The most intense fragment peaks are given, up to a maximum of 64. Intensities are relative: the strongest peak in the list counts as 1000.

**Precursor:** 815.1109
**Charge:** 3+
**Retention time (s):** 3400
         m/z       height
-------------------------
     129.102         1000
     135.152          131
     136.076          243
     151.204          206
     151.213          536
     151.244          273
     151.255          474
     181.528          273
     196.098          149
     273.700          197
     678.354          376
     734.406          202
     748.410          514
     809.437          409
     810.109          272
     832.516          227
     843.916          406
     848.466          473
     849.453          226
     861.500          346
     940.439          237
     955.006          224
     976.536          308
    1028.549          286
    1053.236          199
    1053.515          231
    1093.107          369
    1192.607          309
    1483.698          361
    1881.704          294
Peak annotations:
678.354  y5
848.466  y7 +GI
976.536  y8 +Q
1192.607  y10 +SE
1483.698  y13 +GSF
955.006  y17++
1028.549  y18++ +F
832.516  b7
734.406  b13++
809.437  p-NH3+++
ID: KMKFALLKGSFSEQGINEFLR (0.90)
Modifications: none | Molecular formula: C112H179N29O30S | Monoisotopic mass: 2442.3093 Da | Precursor error: +0.6 ppm | Intensity explained: 33% | Backbone bonds with an ion: 8 of 20 | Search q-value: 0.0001 | Source protein: Protein disulfide-isomerase A6 (PDIA6, Q15084) | Position in protein: 366-386 | Species: Homo sapiens | Observed mass: 2442.311 Da | Order not fixed by the main ion series: K1-K3, A5-L7, G9-F11, S12-E13, G15-I16, N17-R21

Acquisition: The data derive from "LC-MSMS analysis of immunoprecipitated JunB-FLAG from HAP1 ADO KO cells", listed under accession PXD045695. Taxonomy: Homo sapiens. Flag-Trap immunoprecipitation of JUNB-FLAG, on-bead reduction (DTT), alkylation (chloroacetamide), overnight Arg-C digestion, C18 desalting; nanoLC (Ultimate 3000, EASY-spray) coupled to Orbitrap Eclipse, label-free DDA. Sample details: strain: HAP1; material: cells; genotype: ADO knockout, transfected with JUNB-FLAG plasmid; health: chronic myelogenous leukemia derived cell line; treatment: non-targeting control siRNA; dose: 25 nM siRNA; medium: IMDM; extract: JUNB-FLAG immunoprecipitation (Flag-Trap), Arg-C digest. Instrument: Orbitrap Eclipse; fragmentation: HCD.